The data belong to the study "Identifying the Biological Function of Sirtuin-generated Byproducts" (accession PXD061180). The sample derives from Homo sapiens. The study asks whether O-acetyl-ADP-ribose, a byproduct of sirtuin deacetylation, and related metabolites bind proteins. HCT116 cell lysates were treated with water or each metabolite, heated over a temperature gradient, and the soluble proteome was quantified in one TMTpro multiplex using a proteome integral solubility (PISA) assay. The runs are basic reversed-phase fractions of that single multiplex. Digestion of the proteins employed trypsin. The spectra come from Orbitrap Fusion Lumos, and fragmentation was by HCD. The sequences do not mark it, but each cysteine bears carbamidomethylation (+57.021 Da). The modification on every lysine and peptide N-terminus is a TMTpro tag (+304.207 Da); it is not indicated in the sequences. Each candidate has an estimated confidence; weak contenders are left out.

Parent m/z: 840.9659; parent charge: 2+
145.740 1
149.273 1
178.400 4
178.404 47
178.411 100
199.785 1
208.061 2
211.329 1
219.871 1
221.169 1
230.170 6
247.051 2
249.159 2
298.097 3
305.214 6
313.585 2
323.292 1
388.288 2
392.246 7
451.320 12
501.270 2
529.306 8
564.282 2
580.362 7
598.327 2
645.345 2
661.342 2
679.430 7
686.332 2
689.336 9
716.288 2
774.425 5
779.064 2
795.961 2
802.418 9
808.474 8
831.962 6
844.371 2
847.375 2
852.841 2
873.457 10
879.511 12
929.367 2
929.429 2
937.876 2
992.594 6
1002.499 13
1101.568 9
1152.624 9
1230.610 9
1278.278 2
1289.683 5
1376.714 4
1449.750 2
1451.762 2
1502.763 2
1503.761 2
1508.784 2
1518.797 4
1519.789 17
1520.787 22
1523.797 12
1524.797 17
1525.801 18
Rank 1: SHCIAEVEK
How sure: near certain
Chemical formula: C60[13C]14H123N15[15N]4O22S; Calculated mass: 1679.9162 Da; Mass error: +0.6 ppm; Share of listed intensity explained: 34%; Backbone bonds with an ion: 8 of 8; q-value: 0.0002; Observed mass: 1679.917 Da
Fragment annotation: 451.320 is y1, 580.362 is y2, 679.430 is y3, 808.474 is y4, 879.511 is y5, 992.594 is y6, 1152.624 is y7, 1289.683 is y8, 645.345 is y8++, 392.246 is b1, 529.306 is b2, 689.336 is b3, 802.418 is b4, 873.457 is b5, 1002.499 is b6, 1101.568 is b7, 1230.610 is b8, 661.342 is a3, 774.425 is a4, 831.962 is p-H2O++, 305.214 is intact tag